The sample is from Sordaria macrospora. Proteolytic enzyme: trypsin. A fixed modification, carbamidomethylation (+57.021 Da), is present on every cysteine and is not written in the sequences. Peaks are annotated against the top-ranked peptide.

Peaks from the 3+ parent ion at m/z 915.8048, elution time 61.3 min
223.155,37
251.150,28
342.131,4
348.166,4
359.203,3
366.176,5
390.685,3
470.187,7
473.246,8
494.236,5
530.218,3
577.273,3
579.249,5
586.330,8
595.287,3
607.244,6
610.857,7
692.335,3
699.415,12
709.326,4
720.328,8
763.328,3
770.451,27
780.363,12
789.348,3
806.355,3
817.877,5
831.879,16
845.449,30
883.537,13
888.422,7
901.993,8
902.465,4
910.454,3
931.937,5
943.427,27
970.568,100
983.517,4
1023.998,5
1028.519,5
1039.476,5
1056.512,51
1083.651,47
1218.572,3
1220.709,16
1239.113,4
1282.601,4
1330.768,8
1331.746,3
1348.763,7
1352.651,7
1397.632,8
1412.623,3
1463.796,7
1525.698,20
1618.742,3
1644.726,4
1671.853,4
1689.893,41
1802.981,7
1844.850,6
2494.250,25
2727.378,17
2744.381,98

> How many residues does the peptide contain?
Length: 24 residues.

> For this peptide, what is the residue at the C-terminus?
Arginine [R].

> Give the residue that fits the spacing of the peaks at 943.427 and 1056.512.
The peaks are 113.085 apart, matching leucine or isoleucine (L/I) with residue mass 113.084.

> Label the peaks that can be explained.
359.203 is y3 | 473.246 is y4 | 586.330 is y5 | 699.415 is y6 | 770.451 is y7 | 883.537 is y8 | 970.568 is y9 | 1083.651 is y10 | 1220.709 is y11 | 610.857 is y11++ | 1348.763 is y12 | 1463.796 is y13 | 1689.893 is y15 | 845.449 is y15++ | 1802.981 is y16 | 901.993 is y16++ | 983.517 is y17++ | 251.150 is b2 | 366.176 is b3 | 494.236 is b4 | 595.287 is b5 | 709.326 is b6 | 780.363 is b7 | 390.685 is b7++ | 943.427 is b8 | 1056.512 is b9 | 1282.601 is b11 | 1397.632 is b12 | 1525.698 is b13 | 831.879 is b14++ | 888.422 is b15++ | 931.937 is b16++ | 1023.998 is b18++ | 1330.768 is y12-H2O | 1331.746 is y12-NH3 | 348.166 is b3-H2O | 577.273 is b5-H2O | 1039.476 is b9-NH3 | 1644.726 is b14-H2O | 1844.850 is b16-H2O | 223.155 is a2 | 1028.519 is a9 | 342.131 is int. PED | 470.187 is int. PEDQ | 607.244 is int. PEDQH | 720.328 is int. PEDQHI

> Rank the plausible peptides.
- HIDQTNAYLPEDQHISIALINSPR - 99%

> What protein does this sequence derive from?
Fatty acid synthase subunit beta (SMACR_00840, A0A8S8ZKQ6), residues 364 to 387.

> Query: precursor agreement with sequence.
Against the calculated m/z of 915.8033, the error is +1.6 ppm.